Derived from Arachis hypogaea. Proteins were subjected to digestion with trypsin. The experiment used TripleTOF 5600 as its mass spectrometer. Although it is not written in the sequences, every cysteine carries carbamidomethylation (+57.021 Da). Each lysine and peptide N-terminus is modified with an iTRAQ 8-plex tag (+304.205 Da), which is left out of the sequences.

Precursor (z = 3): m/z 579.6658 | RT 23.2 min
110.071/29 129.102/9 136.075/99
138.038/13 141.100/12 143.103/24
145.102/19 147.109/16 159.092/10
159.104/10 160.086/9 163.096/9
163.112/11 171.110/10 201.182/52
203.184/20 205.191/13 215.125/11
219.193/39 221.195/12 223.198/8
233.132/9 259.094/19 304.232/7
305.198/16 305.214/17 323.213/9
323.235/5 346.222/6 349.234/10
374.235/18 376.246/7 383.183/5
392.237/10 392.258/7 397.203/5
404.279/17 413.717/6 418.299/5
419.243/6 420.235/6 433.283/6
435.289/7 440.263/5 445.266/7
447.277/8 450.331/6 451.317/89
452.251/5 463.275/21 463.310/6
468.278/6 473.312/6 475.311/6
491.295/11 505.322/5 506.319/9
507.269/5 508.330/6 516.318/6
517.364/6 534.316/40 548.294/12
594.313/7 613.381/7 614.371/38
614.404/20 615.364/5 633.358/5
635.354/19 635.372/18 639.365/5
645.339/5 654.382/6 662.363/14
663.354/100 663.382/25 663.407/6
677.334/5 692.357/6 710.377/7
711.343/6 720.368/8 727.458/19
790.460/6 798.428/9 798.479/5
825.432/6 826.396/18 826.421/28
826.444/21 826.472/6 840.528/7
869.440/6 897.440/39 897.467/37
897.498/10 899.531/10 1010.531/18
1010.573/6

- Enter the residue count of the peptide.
  It has 10 residues.

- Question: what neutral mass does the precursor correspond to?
  1735.976 Da, found by subtracting 1.00728 from the m/z and multiplying the difference by 3.

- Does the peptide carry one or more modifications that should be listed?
  No, none to report.

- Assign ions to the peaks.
  - Imm-Y, 136.075
- b1, 392.237
- a2, 435.289
- b2-H2O, 445.266
- y1, 451.317
- b2, 463.275
- a3, 506.319
- b3-H2O, 516.318
- b3, 534.316
- y2, 614.371
- b4-H2O, 645.339
- b4, 663.354
- y3, 727.458
- b5, 826.421
- y4, 840.528
- b6, 897.467
- b7, 1010.531

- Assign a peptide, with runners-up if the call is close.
  SAAEYAILYK, probability 99%

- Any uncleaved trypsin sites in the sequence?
  No site was missed.

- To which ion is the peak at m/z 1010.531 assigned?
  At m/z 1010.531 the ion is b7, which denotes the first 7 residues (SAAEYAI), charge 1+.

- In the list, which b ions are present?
  b1, b2, b3, b4, b5, b6 and b7.